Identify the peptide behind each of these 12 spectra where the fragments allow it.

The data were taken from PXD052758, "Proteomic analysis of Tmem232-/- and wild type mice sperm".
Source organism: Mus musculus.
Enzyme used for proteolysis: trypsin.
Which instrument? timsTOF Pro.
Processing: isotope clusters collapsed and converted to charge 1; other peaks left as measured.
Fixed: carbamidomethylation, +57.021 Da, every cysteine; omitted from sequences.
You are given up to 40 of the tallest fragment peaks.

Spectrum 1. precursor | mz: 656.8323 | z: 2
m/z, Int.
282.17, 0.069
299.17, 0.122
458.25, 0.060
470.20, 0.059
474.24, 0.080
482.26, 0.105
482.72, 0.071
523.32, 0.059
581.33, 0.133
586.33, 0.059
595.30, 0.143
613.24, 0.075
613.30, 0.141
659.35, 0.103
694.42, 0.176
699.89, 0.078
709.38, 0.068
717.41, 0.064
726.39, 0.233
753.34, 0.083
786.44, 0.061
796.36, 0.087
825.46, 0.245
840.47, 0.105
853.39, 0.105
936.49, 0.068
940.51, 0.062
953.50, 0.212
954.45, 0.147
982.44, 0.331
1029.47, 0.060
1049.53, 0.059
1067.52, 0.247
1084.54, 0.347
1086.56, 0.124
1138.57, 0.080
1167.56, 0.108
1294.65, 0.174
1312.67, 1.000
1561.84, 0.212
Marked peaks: nothing assigned
First choice: unidentified

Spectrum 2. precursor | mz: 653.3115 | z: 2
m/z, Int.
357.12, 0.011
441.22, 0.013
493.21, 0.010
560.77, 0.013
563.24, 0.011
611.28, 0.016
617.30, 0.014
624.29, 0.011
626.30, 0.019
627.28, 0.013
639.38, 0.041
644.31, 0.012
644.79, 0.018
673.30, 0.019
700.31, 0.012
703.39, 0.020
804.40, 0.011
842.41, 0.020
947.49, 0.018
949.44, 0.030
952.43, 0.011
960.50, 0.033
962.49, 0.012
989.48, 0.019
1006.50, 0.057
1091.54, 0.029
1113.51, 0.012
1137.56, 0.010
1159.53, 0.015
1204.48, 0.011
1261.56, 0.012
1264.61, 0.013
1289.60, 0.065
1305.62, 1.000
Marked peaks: nothing assigned
First choice: no peptide assigned

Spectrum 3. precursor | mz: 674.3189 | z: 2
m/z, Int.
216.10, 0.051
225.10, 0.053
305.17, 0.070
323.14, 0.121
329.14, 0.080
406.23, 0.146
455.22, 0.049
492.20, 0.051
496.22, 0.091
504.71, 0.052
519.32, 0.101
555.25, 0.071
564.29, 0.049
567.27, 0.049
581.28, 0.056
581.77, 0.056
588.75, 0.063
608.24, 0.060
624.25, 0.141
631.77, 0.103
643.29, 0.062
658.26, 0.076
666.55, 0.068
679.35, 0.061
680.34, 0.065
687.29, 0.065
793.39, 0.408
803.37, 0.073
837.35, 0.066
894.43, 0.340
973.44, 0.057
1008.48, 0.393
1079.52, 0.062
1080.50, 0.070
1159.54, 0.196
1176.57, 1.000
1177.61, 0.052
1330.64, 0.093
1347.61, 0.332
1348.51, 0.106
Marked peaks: nothing assigned
First choice: not identified

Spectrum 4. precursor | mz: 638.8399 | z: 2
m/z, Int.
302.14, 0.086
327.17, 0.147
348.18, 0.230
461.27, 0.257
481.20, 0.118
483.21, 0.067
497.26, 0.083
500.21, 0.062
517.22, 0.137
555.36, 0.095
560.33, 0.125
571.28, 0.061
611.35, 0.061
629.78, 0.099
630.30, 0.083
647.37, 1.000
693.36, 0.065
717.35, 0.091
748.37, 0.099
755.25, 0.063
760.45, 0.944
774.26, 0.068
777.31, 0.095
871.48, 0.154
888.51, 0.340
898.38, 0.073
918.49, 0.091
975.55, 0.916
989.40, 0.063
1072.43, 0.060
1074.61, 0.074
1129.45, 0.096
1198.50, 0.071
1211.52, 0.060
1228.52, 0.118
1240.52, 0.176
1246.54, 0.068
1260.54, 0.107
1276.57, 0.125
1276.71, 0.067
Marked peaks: nothing assigned
First choice: no peptide assigned

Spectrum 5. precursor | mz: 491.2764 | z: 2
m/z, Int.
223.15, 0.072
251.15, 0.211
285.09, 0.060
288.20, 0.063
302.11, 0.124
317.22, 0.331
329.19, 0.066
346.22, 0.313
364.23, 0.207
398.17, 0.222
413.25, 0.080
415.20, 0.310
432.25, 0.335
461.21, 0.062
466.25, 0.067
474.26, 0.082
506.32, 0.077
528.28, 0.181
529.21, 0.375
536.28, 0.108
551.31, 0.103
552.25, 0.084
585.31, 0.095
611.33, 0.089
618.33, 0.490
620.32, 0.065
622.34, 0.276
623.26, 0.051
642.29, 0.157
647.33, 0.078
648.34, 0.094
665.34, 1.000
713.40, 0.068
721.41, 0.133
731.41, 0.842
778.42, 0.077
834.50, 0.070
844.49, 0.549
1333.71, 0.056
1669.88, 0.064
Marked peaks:
317.22 → y3 +LGK
432.25 → y4 +D
618.33 → y5 +W
731.41 → y6 +L
844.49 → y7 +L
251.15 → b2 +HL
364.23 → b3 +L
665.34 → b5 +WD
778.42 → b6 +L
713.40 → y6-18
346.22 → b3-18
647.33 → b5-18
223.15 → a2
415.20 → LWD internal
528.28 → LLWD internal
First choice: HLLWDLGK
Conf.: strong, 95%
Modified residues: none
Chemical formula: C47H72N12O11
Calculated monoisotopic mass: 980.5444 Da
Bonds covered: 6 of 7
Stretches of unproven order: G7-K8

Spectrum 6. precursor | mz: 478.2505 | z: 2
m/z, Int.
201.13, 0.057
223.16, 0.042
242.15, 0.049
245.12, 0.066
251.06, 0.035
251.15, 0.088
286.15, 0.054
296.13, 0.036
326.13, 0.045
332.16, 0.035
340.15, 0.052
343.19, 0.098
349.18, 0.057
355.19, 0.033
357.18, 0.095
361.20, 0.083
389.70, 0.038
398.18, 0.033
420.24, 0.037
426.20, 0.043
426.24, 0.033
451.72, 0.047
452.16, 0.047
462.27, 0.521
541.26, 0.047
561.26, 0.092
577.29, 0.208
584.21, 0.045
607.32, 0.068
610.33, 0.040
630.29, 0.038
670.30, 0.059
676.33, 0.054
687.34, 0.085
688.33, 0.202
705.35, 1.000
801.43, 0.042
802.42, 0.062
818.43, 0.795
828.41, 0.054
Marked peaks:
349.18 → y3 +SSR
462.27 → y4 +L
577.29 → y5 +D
705.35 → y6 +Q
818.43 → y7 +L
251.15 → b2 +HL
607.32 → b5 +QDL
245.12 → y2-17
332.16 → y3-17
687.34 → y6-18
688.33 → y6-17
361.20 → b3-18
676.33 → b6-18
223.16 → a2
242.15 → LQ internal
357.18 → LQD internal
First choice: HLQDLSSR
Conf.: strong, 95%
Modified residues: none
Chemical formula: C39H66N14O14
Calculated monoisotopic mass: 954.4883 Da
Bonds covered: 5 of 7
Stretches of unproven order: S6-R8

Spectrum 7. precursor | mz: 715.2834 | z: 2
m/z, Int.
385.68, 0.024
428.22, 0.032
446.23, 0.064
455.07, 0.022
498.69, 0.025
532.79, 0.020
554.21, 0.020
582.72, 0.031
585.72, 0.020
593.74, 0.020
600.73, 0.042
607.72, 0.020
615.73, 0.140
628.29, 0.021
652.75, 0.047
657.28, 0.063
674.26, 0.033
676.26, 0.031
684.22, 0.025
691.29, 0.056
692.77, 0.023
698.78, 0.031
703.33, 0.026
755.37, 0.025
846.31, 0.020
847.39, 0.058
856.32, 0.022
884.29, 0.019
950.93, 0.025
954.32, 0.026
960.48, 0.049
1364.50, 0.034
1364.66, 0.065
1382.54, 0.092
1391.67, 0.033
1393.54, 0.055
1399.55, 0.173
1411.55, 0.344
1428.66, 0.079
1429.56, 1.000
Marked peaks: nothing assigned
First choice: no confident match

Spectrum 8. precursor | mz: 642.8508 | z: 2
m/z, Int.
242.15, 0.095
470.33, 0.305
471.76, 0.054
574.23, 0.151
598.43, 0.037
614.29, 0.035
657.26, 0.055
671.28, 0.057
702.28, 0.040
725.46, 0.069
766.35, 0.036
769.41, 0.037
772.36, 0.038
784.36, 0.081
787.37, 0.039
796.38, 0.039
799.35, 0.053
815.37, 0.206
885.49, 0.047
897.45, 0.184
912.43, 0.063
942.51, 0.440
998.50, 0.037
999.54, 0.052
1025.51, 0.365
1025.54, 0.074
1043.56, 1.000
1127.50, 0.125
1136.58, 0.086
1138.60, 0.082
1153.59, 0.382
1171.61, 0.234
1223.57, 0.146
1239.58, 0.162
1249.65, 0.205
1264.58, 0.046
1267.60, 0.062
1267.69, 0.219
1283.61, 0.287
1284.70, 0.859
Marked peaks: nothing assigned
First choice: no peptide assigned

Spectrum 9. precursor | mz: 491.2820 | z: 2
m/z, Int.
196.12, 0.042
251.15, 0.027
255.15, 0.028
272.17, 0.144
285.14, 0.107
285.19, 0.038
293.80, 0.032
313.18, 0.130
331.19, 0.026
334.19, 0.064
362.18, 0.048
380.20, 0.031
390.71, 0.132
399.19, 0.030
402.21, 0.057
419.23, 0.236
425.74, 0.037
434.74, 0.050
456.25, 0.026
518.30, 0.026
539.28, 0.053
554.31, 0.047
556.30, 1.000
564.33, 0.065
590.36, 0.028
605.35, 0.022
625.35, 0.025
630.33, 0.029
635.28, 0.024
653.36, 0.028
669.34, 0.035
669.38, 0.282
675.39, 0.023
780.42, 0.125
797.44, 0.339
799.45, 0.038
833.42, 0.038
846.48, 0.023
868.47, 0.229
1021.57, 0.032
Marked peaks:
272.17 → y2 +PR
419.23 → y3 +F
556.30 → y4 +H
669.38 → y5 +I
797.44 → y6 +Q
868.47 → y7 +A
434.74 → y7^2
313.18 → b3 +LAQ
255.15 → y2-17
402.21 → y3-17
780.42 → y6-17
390.71 → y6-17^2
285.19 → a3
251.15 → IH internal
First choice: LAQIHFPR
Conf.: strong, 95%
Modified residues: none
Chemical formula: C46H72N14O10
Calculated monoisotopic mass: 980.5556 Da
Bonds covered: 6 of 7
Stretches of unproven order: P7-R8

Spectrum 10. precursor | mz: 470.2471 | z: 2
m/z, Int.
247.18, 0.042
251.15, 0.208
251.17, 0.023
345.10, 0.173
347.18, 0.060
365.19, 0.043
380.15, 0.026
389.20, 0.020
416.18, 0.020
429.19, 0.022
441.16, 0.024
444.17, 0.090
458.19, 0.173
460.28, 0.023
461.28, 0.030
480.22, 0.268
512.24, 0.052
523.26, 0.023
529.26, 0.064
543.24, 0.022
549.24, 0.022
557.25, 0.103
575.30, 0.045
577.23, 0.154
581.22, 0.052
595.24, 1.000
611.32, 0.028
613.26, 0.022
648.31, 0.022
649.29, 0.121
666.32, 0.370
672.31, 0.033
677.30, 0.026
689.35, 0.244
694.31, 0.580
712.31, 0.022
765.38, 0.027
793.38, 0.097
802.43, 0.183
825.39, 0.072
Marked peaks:
460.28 → y4
575.30 → y5 +D
689.35 → y6 +N
802.43 → y7 +L
251.15 → b2 +HL
365.19 → b3 +N
480.22 → b4 +D
595.24 → b5 +D
694.31 → b6 +V
793.38 → b7 +V
672.31 → y6-17
347.18 → b3-18
577.23 → b5-18
677.30 → b6-17
666.32 → a6
765.38 → a7
345.10 → NDD internal
429.19 → DDVV internal
444.17 → NDDV internal
458.19 → LNDD internal
First choice: HLNDDVVK
Conf.: very strong, 98%
Modified residues: none
Chemical formula: C40H66N12O14
Calculated monoisotopic mass: 938.4821 Da
Bonds covered: 7 of 7
Stretches of unproven order: none

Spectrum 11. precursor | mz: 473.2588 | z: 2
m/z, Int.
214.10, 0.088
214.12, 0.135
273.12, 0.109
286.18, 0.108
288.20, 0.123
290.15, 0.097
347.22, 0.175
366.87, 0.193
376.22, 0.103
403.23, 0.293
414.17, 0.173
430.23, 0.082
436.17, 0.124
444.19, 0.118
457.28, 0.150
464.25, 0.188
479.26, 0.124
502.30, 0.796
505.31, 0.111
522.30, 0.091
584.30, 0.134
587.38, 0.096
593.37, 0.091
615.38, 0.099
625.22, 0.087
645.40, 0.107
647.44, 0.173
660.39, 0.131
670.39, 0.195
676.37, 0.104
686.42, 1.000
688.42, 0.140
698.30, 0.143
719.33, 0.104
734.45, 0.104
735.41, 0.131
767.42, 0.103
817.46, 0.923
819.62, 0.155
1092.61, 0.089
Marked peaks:
290.15 → y2 +DR
403.23 → y3 +L
502.30 → y4 +V
615.38 → y5 +L
686.42 → y6 +A
817.46 → y7 +M
273.12 → y2-17
464.25 → precursor-18^2
First choice: QMALVLDR
Conf.: very strong, 98%
Modified residues: none
Chemical formula: C40H72N12O12S
Calculated monoisotopic mass: 944.5113 Da
Bonds covered: 6 of 7
Stretches of unproven order: D7-R8

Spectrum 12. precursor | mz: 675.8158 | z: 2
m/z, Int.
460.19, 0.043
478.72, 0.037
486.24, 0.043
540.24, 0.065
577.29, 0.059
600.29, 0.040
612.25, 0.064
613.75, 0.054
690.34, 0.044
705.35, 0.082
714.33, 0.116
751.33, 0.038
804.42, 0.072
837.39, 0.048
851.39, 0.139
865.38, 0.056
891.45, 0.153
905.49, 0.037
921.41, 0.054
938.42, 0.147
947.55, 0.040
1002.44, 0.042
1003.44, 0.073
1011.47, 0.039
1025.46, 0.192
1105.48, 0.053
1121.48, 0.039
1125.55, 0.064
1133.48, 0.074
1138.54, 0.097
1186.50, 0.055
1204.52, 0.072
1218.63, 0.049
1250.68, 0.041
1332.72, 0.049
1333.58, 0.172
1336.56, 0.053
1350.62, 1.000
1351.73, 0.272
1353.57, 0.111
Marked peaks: nothing assigned
First choice: no reliable match